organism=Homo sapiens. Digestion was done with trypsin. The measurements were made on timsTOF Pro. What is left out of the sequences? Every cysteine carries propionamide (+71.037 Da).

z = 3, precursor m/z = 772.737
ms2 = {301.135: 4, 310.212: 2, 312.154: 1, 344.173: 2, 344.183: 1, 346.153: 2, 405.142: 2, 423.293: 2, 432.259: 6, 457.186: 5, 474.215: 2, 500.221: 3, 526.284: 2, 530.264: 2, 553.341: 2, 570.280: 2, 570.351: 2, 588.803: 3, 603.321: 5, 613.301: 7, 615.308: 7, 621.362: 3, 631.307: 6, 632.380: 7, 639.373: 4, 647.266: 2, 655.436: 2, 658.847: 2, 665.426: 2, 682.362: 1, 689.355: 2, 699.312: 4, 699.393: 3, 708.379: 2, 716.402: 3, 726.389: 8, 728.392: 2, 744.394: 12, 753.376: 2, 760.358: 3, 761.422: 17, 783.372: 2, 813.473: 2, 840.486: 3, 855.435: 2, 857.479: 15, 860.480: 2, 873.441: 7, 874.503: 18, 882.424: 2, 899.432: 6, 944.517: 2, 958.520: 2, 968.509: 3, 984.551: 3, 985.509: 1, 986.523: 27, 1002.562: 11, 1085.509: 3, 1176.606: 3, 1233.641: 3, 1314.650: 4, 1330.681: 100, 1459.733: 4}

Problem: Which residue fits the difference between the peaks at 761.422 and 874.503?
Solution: A gap of 113.081 fits leucine or isoleucine (L/I), residue mass 113.084.

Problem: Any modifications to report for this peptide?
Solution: No, there is none to report.

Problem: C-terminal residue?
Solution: Lysine (K)

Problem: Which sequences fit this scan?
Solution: LLCETLLEPGCQLESLWVK, very strong, 99%

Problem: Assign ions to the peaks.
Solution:
y11	1330.68
b8	986.52
y7	874.50
y6	761.42
b7	857.48
b6	744.39
y8	1002.56
b6-H2O	726.39
y5	632.38
b5-H2O	613.30
y3	432.26
b5	631.31
internal PGCQ	457.19
a5	603.32
b11	1314.65
internal PGCQLE	699.31
y12	1459.73
y9	1176.61
a6	716.40
b8-H2O	968.51
y10	1233.64
y9(2+)	588.80
y8-H2O	984.55
b4	530.26
internal CET	405.14
internal ETL	344.18

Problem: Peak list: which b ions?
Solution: b4, b5, b6, b7, b8 and b11.

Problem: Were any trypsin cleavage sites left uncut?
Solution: None were missed.

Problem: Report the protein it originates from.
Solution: Ribonuclease inhibitor (RNH1, P13489), residues 303 to 321.